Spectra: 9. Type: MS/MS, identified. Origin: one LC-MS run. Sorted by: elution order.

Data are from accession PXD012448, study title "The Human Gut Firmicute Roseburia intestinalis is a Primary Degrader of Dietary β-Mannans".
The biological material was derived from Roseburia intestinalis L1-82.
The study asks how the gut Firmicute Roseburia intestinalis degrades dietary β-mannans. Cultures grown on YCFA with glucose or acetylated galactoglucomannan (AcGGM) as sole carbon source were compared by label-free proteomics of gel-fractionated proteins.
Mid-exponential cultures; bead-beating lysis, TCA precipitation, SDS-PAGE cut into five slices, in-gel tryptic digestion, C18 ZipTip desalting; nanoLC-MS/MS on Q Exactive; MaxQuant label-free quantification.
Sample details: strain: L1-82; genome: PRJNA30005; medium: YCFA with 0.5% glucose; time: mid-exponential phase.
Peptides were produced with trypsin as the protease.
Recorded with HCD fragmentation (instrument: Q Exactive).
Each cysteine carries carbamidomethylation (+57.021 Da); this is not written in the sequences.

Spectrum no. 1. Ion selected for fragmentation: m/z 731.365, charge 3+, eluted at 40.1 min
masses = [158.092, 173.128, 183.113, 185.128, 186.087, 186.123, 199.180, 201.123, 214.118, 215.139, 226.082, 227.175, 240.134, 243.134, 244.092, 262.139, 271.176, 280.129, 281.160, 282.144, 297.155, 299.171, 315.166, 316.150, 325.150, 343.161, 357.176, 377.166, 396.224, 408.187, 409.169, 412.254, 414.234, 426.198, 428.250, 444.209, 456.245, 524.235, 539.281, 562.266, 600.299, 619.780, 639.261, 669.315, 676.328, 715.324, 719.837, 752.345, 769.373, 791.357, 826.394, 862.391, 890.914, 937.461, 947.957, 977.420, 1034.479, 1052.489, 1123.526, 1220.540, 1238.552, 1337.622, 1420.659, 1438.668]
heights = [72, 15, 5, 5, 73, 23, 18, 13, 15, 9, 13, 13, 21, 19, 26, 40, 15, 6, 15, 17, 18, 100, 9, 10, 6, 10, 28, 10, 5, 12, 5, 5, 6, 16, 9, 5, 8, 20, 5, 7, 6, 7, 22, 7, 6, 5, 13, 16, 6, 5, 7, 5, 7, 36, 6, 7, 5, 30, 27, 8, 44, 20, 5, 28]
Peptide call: NALLENVTVDAN[Deamidated]GKIDFDDK (99%)
Chemical formula: C94H150N24O36
Monoisotopic mass: 2191.0645 Da
Backbone bonds with an ion: 16 of 19
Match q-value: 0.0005
Source protein: Phosphoenolpyruvate carboxykinase (ATP) (pckA, C7GDF5)
Species: Roseburia intestinalis
Fragment ions:
- 262.139: y2
- 377.166: y3
- 524.235: y4
- 639.261: y5
- 752.345: y6
- 937.461: y8
- 1052.489: y9
- 1123.526: y10
- 562.266: y10++
- 1238.552: y11
- 619.780: y11++
- 1337.622: y12
- 669.315: y12++
- 1438.668: y13
- 719.837: y13++
- 769.373: y14++
- 826.394: y15++
- 890.914: y16++
- 186.087: b2
- 299.171: b3
- 412.254: b4
- 1034.479: y9-H2O
- 1220.540: y11-H2O
- 1420.659: y13-H2O
- 281.160: b3-H2O
- 282.144: b3-NH3
- 158.092: a2
- 271.176: a3
- 173.128: int. VT-CO
- 183.113: int. VT-H2O
- 185.128: int. AL
- 186.123: int. GK
- 199.180: int. LL-CO
- 201.123: int. VT
- 214.118: int. NV
- 215.139: int. LE-CO
- 226.082: int. EN-H2O
- 227.175: int. LL
- 243.134: int. LE
- 244.092: int. EN
- 297.155: int. NVT-H2O
- 315.166: int. NVT
- 316.150: int. TVD
- 325.150: int. ENV-H2O
- 343.161: int. ENV
- 357.176: int. LEN
- 414.234: int. NVTV
- 444.209: int. ENVT
- 456.245: int. LENV

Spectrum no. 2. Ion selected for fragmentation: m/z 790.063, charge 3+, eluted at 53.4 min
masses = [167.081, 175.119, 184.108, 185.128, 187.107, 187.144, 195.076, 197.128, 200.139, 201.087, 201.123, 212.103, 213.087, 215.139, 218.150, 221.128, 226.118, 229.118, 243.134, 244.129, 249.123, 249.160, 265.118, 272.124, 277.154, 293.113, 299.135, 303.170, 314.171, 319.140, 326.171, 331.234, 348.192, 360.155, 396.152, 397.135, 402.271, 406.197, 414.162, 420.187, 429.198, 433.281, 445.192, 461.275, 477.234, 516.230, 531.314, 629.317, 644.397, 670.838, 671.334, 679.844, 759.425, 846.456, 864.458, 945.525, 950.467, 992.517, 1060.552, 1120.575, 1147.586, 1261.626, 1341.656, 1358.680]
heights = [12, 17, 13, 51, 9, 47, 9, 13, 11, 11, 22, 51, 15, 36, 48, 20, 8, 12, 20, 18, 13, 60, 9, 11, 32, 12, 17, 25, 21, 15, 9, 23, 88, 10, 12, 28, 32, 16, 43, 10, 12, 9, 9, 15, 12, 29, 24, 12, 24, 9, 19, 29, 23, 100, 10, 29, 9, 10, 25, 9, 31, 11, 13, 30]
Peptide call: ALYIETFGNPNSDVSDIEAIAK via the M+1 peak (95%); or ALYIETFGN[Deamidated]PNSDVSDIEAIAK (5%)
A deamidated peptide is hard to tell from a heavier isotope of the unmodified one.
Chemical formula: C105H163N25O37
Monoisotopic mass: 2366.1642 Da
Backbone bonds with an ion: 15 of 21
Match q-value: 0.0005
Source protein: L-methionine gamma-lyase (mgl_2, C7GAZ7)
Species: Roseburia intestinalis
Fragment ions (best match):
- 218.150: y2
- 331.234: y3
- 402.271: y4
- 531.314: y5
- 644.397: y6
- 759.425: y7
- 846.456: y8
- 945.525: y9
- 1060.552: y10
- 1147.586: y11
- 1261.626: y12
- 1358.680: y13
- 679.844: y13++
- 185.128: b2
- 348.192: b3
- 461.275: b4
- 200.139: y2-H2O
- 201.123: y2-NH3
- 1341.656: y13-NH3
- 670.838: y13-H2O++
- 671.334: y13-NH3++
- 433.281: a4
- 184.108: int. NP-CO
- 187.107: int. VS
- 201.087: int. EA
- 212.103: int. NP
- 215.139: int. IE-CO
- 221.128: int. TF-CO
- 229.118: int. DI
- 243.134: int. IE
- 249.123: int. TF
- 249.160: int. LY-CO
- 277.154: int. LY
- 299.135: int. PNS
- 314.171: int. IEA
- 319.140: int. FGN
- 406.197: int. YIE
- 414.162: int. PNSD
- 420.187: int. TFGN
- 429.198: int. DIEA
- 445.192: int. SDIE

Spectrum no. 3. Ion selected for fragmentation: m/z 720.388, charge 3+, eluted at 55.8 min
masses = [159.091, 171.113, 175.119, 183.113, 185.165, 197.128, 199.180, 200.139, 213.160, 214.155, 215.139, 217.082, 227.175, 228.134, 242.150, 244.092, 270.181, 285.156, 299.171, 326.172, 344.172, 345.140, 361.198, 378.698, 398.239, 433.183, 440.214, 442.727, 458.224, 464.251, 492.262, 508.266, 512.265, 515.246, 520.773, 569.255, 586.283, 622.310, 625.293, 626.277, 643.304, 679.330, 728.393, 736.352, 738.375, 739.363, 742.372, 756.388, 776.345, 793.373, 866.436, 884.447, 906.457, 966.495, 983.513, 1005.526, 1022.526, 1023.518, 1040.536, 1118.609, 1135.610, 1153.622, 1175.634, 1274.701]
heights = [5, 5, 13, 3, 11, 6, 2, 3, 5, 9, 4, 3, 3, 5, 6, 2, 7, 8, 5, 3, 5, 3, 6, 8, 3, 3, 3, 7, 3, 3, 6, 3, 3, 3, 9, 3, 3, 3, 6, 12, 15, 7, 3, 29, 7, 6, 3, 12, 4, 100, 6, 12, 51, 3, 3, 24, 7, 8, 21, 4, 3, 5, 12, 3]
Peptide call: QITDQGIQVGIVIGGGNFWR via the M+1 peak (99%)
Chemical formula: C97H152N28O28
Monoisotopic mass: 2157.1331 Da
Backbone bonds with an ion: 17 of 19
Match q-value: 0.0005
Source protein: Uridylate kinase (pyrH, C7GFX5)
Species: Roseburia intestinalis
Fragment ions:
- 175.119: y1
- 361.198: y2
- 508.266: y3
- 622.310: y4
- 679.330: y5
- 736.352: y6
- 793.373: y7
- 906.457: y8
- 1005.526: y9
- 1118.609: y10
- 1175.634: y11
- 1274.701: y12
- 242.150: b2
- 458.224: b4
- 586.283: b5
- 643.304: b6
- 756.388: b7
- 884.447: b8
- 983.513: b9
- 1040.536: b10
- 1153.622: b11
- 344.172: y2-NH3
- 776.345: y7-NH3
- 326.172: b3-NH3
- 440.214: b4-H2O
- 569.255: b5-NH3
- 625.293: b6-H2O
- 626.277: b6-NH3
- 738.375: b7-H2O
- 739.363: b7-NH3
- 866.436: b8-H2O
- 966.495: b9-NH3
- 1022.526: b10-H2O
- 1023.518: b10-NH3
- 1135.610: b11-H2O
- 214.155: a2
- 728.393: a7
- 171.113: int. GI
- 185.165: int. IV-CO
- 197.128: int. IT-H2O
- 200.139: int. QV-CO
- 213.160: int. IV
- 215.139: int. IT
- 217.082: int. TD
- 228.134: int. QV
- 244.092: int. DQ
- 270.181: int. VGI
- 285.156: int. QVG
- 299.171: int. QGI
- 345.140: int. TDQ
- 398.239: int. GIQV
- 159.091: imm. W

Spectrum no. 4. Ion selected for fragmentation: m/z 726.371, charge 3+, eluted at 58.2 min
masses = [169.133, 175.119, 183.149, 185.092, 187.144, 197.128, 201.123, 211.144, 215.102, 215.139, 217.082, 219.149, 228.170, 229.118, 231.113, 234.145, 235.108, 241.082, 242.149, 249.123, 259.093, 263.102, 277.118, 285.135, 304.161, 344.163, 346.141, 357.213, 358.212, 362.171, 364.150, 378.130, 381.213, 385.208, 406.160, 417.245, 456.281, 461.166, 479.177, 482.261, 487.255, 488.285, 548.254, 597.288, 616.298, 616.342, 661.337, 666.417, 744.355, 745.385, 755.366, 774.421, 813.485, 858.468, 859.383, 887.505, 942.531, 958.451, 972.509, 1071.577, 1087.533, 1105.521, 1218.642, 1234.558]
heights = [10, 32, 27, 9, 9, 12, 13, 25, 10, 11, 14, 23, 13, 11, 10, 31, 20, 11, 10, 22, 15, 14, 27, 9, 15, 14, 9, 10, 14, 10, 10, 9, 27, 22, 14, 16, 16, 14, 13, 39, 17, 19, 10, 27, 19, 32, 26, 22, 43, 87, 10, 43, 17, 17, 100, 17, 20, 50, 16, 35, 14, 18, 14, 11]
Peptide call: VKVEPLFEEFVDFDTFSK via the M+1 peak (99%)
Chemical formula: C104H150N20O31
Monoisotopic mass: 2175.0776 Da
Backbone bonds with an ion: 13 of 17
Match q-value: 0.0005
Source protein: Lysine--tRNA ligase (lysS, C7G5P4)
Species: Roseburia intestinalis
Fragment ions:
- 234.145: y2
- 381.213: y3
- 482.261: y4
- 597.288: y5
- 744.355: y6
- 859.383: y7
- 958.451: y8
- 1105.521: y9
- 1234.558: y10
- 228.170: b2
- 456.281: b4
- 666.417: b6
- 813.485: b7
- 942.531: b8
- 1071.577: b9
- 1218.642: b10
- 211.144: b2-NH3
- 346.141: int. FDT-H2O
- 357.213: int. KVE
- 358.212: int. PLF
- 362.171: int. FVD
- 364.150: int. FDT
- 378.130: int. DFD
- 406.160: int. FEE
- 479.177: int. DFDT
- 487.255: int. EPLF
- 616.298: int. PLFEE

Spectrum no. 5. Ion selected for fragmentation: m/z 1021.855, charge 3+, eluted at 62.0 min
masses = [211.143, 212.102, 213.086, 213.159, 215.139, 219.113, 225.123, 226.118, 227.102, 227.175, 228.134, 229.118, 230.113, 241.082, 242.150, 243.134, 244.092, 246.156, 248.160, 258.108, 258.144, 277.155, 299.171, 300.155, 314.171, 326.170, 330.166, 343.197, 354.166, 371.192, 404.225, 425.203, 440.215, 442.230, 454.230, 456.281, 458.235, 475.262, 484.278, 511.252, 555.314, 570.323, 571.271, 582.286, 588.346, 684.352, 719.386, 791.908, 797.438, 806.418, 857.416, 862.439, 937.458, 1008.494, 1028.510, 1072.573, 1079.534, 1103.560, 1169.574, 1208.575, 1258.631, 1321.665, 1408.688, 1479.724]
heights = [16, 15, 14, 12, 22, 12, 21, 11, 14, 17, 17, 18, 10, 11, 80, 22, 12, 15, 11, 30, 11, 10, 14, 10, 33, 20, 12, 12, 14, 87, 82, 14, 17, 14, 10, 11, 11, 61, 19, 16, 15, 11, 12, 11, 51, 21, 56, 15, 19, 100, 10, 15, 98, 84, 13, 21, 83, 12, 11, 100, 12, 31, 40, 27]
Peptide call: LQEIAELKM[Oxidation]PDLNAASLEAAMSMIAGTAR via the M+2 peak (98%)
Chemical formula: C129H221N35O44S3
Monoisotopic mass: 3060.5294 Da
Backbone bonds with an ion: 20 of 28
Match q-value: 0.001
Source protein: Large ribosomal subunit protein uL11 (rplK, C7G6S6)
Species: Roseburia intestinalis
Fragment ions:
- 246.156: y2
- 404.225: y4
- 475.262: y5
- 588.346: y6
- 719.386: y7
- 806.418: y8
- 937.458: y9
- 1008.494: y10
- 1079.534: y11
- 1208.575: y12
- 1321.665: y13
- 1408.688: y14
- 1479.724: y15
- 242.150: b2
- 371.192: b3
- 484.278: b4
- 555.314: b5
- 684.352: b6
- 797.438: b7
- 1072.573: b9
- 791.908: b14++
- 458.235: y5-NH3
- 225.123: b2-NH3
- 354.166: b3-NH3
- 862.439: b16-NH3++
- 343.197: a3
- 456.281: a4
- 212.102: int. AAS-H2O
- 213.086: int. PD
- 215.139: int. EI-CO
- 228.134: int. LN
- 229.118: int. DL
- 230.113: int. AAS
- 243.134: int. EI
- 258.108: int. QE
- 299.171: int. LNA
- 314.171: int. EIA
- 326.170: int. PDL
- 330.166: int. SLE
- 440.215: int. PDLN
- 442.230: int. QEIA
- 511.252: int. PDLNA
- 582.286: int. PDLNAA

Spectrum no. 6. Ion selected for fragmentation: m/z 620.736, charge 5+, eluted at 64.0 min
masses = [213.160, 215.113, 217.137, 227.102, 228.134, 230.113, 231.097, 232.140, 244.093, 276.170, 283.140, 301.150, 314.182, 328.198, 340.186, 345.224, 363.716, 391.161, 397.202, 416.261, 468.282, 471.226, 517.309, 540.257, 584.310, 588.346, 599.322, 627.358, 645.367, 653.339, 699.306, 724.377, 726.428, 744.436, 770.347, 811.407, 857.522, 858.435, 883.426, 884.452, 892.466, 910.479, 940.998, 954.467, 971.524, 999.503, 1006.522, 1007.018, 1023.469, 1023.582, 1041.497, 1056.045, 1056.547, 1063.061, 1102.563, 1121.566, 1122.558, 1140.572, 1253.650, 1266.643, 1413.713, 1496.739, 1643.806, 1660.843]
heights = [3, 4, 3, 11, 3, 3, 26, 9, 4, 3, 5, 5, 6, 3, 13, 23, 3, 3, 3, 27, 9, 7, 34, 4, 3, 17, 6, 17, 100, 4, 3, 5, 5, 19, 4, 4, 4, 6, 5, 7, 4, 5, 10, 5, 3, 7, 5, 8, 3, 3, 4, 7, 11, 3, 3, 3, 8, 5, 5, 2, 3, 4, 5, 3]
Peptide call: TEPYAHALASVINEFKPEIMLVGATAIGR via the M+1 peak (99%)
Chemical formula: C140H224N36O41S
Monoisotopic mass: 3097.6270 Da
Backbone bonds with an ion: 20 of 28
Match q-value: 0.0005
Source protein: Caffeyl-CoA reductase-Etf complex subunit CarE (etfA, C7G573)
Species: Roseburia intestinalis
Fragment ions:
- 232.140: y2
- 345.224: y3
- 416.261: y4
- 517.309: y5
- 588.346: y6
- 645.367: y7
- 744.436: y8
- 857.522: y9
- 231.097: b2
- 699.306: b6
- 770.347: b7
- 883.426: b8
- 954.467: b9
- 1041.497: b10
- 1140.572: b11
- 1253.650: b12
- 1496.739: b14
- 1643.806: b15
- 999.503: b18++
- 1056.045: b19++
- 1121.566: b20++
- 215.113: y2-NH3
- 328.198: y3-NH3
- 627.358: y7-H2O
- 314.182: y7-H2O++
- 726.428: y8-H2O
- 363.716: y8-H2O++
- 1122.558: b11-H2O
- 213.160: int. VI
- 227.102: int. EP
- 228.134: int. IN
- 230.113: int. GAT
- 244.093: int. NE
- 276.170: int. FK
- 301.150: int. GATA
- 340.186: int. PEI
- 391.161: int. NEF
- 468.282: int. KPEI
- 471.226: int. PEIM
- 540.257: int. PYAHA
- 584.310: int. PEIML
- 653.339: int. PYAHAL
- 1056.547: b19++ iso1

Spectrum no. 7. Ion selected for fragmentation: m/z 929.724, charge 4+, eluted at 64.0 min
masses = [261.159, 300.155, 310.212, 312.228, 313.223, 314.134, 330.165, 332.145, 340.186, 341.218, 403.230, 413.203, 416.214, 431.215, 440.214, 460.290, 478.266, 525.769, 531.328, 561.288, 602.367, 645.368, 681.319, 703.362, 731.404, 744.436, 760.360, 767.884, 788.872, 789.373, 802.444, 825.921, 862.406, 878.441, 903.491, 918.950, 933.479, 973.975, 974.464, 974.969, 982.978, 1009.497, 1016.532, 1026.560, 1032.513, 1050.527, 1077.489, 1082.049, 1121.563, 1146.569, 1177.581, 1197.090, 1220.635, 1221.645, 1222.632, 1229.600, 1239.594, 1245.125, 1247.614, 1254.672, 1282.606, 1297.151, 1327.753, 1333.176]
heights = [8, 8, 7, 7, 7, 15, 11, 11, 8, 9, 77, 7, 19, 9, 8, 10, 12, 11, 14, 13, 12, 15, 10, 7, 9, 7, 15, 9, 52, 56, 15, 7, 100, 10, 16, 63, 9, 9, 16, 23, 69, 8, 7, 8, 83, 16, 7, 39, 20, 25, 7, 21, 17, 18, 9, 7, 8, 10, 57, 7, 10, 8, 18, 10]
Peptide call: AKLFAAETAM[Oxidation]AVTTEVVQLFGGYGYIREYDVER via the M+2 peak (99%)
Chemical formula: C168H257N41O52S
Monoisotopic mass: 3712.8447 Da
Backbone bonds with an ion: 20 of 32
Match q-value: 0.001
Source protein: Acyl-CoA dehydrogenase, C-terminal domain protein (bcd, C7G575)
Species: Roseburia intestinalis
Fragment ions:
- 403.230: y3
- 681.319: y5
- 760.360: y12++
- 788.872: y13++
- 862.406: y14++
- 918.950: y15++
- 982.978: y16++
- 1032.513: y17++
- 1082.049: y18++
- 1146.569: y19++
- 1197.090: y20++
- 1247.614: y21++
- 1297.151: y22++
- 313.223: b3
- 460.290: b4
- 531.328: b5
- 602.367: b6
- 731.404: b7
- 903.491: b9
- 1050.527: b10
- 525.769: b10++
- 1121.563: b11
- 561.288: b11++
- 1220.635: b12
- 825.921: b16++
- 1282.606: y10-NH3
- 973.975: y16-H2O++
- 974.464: y16-NH3++
- 703.362: b14-NH3++
- 767.884: b15-NH3++
- 261.159: int. LF
- 314.134: int. TTE-H2O
- 330.165: int. TEV
- 332.145: int. TTE
- 341.218: int. VQL
- 431.215: int. VTTE
- 789.373: y13++ iso1
- 974.969: y16-NH3++ iso1
- 1221.645: b12 iso1

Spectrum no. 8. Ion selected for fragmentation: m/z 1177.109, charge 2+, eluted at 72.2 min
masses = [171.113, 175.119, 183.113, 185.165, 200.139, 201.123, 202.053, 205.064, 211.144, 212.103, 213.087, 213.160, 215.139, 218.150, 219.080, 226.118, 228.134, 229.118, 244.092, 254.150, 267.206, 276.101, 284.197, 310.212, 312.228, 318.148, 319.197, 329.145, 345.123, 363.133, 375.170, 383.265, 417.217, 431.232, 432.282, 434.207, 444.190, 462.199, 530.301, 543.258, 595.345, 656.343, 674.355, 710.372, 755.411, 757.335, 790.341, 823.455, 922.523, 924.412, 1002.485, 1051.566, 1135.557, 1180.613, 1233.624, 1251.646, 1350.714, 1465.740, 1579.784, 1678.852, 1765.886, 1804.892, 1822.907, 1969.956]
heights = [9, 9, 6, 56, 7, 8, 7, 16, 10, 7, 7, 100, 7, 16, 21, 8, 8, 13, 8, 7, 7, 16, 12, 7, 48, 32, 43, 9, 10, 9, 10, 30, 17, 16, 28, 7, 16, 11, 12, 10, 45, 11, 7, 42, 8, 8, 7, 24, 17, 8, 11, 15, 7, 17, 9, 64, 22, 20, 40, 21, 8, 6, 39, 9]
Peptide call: VIVAM[Oxidation]GSVNDVAEEVIDYLTAK via the M+1 peak (99%)
Chemical formula: C103H170N24O36S
Monoisotopic mass: 2351.1930 Da
Backbone bonds with an ion: 19 of 21
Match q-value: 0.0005
Source protein: Pyruvate:ferredoxin oxidoreductase (nifJ, C7GD83)
Species: Roseburia intestinalis
Fragment ions:
- 218.150: y2
- 319.197: y3
- 432.282: y4
- 595.345: y5
- 710.372: y6
- 823.455: y7
- 922.523: y8
- 1051.566: y9
- 1180.613: y10
- 1251.646: y11
- 1350.714: y12
- 1465.740: y13
- 1579.784: y14
- 1678.852: y15
- 1765.886: y16
- 1822.907: y17
- 1969.956: y18
- 213.160: b2
- 312.228: b3
- 383.265: b4
- 530.301: b5
- 674.355: b7
- 1002.485: b10
- 200.139: y2-H2O
- 201.123: y2-NH3
- 1233.624: y11-H2O
- 1804.892: y17-H2O
- 656.343: b7-H2O
- 755.411: b8-H2O
- 185.165: a2
- 171.113: int. VA
- 205.064: int. M[Oxidation]G
- 215.139: int. LT
- 219.080: int. AM[Oxidation]
- 229.118: int. EV
- 276.101: int. AM[Oxidation]G
- 284.197: int. IVA
- 318.148: int. VAM[Oxidation]
- 329.145: int. VND
- 363.133: int. AM[Oxidation]GS
- 375.170: int. VAM[Oxidation]G
- 431.232: int. IVAM[Oxidation]

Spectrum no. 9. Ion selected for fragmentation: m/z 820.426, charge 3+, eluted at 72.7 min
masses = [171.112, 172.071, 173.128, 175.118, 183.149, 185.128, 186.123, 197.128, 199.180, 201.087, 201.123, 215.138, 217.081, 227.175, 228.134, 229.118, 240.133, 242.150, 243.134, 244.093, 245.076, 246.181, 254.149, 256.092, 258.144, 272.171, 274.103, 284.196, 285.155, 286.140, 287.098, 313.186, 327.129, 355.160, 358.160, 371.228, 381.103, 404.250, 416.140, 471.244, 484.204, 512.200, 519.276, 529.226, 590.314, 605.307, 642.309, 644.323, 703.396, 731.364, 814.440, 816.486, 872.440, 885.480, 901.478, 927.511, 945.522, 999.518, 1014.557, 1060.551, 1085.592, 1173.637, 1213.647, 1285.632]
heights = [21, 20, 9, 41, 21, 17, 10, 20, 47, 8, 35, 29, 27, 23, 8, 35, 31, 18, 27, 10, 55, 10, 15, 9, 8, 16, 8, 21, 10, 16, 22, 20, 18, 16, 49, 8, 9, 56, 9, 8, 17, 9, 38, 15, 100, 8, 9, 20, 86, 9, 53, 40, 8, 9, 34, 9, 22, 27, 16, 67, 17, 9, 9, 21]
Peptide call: GNDELIEKLN[Deamidated]SAIDELLADGTVK via the M+1 peak (90%)
Chemical formula: C105H176N26O41
Monoisotopic mass: 2457.2486 Da
Backbone bonds with an ion: 14 of 22
Source protein: ABC transporter, substrate-binding protein, family 3 (RIL182_00217, C7GCP2)
Species: Roseburia intestinalis
Fragment ions:
- 246.181: y2
- 404.250: y4
- 519.276: y5
- 590.314: y6
- 703.396: y7
- 816.486: y8
- 945.522: y9
- 1060.551: y10
- 1173.637: y11
- 172.071: b2
- 287.098: b3
- 416.140: b4
- 529.226: b5
- 642.309: b6
- 1285.632: b12
- 927.511: y9-H2O
- 512.200: b5-NH3
- 240.133: int. GTV-H2O
- 244.093: int. ADG
- 256.092: int. N[Deamidated]SA-H2O
- 258.144: int. GTV
- 274.103: int. N[Deamidated]SA
- 358.160: int. DEL
- 371.228: int. IEK
- 471.244: int. DELI